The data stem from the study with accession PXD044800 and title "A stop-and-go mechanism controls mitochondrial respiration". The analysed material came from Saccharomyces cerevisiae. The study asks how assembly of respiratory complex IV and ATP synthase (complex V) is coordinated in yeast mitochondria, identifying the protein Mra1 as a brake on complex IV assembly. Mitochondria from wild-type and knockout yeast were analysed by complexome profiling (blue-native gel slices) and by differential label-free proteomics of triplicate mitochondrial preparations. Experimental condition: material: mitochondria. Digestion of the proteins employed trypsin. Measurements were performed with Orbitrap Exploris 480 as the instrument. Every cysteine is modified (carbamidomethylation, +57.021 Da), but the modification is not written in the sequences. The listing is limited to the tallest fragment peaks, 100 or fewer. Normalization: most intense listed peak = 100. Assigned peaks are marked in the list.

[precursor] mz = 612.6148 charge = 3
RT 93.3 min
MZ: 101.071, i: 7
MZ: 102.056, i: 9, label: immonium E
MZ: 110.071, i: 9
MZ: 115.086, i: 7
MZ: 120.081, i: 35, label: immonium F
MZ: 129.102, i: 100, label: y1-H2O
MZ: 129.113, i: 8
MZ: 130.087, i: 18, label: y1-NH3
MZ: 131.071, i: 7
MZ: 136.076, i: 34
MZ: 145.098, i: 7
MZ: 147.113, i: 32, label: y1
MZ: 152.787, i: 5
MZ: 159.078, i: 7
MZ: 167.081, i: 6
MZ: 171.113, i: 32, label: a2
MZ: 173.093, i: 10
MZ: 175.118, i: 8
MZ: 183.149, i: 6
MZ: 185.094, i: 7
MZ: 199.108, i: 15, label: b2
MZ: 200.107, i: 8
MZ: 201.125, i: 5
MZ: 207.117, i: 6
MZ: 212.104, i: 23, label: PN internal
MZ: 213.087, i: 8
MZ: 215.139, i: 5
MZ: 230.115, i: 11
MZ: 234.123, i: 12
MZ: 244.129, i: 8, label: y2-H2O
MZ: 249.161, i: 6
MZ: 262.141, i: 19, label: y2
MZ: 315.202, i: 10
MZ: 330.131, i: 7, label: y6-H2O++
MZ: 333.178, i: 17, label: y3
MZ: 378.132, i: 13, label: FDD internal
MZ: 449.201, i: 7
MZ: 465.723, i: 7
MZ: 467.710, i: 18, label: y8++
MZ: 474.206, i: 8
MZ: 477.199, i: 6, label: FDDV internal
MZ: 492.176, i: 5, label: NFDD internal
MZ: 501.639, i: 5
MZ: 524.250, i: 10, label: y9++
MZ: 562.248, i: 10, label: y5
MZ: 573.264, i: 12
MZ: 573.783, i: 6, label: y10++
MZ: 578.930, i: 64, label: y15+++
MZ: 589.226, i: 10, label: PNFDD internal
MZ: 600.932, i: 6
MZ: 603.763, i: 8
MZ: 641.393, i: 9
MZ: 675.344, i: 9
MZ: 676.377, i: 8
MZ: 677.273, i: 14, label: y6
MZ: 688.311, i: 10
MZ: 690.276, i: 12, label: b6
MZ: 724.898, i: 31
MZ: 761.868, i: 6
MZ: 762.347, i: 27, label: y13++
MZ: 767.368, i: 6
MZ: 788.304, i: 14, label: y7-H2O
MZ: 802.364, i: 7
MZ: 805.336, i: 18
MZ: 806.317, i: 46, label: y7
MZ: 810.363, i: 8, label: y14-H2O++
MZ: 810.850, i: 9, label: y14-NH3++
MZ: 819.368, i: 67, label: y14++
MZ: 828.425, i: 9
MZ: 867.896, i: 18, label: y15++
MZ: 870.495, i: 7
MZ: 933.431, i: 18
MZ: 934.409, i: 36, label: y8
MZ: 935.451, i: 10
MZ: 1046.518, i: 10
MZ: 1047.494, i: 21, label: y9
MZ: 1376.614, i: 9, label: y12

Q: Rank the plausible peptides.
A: TPNFDDVLKEN(deam)NDADK (prob. 95%); else TPNFDDVLKENN(deam)DADK (prob. 5%)
These differ only in where the modification sits.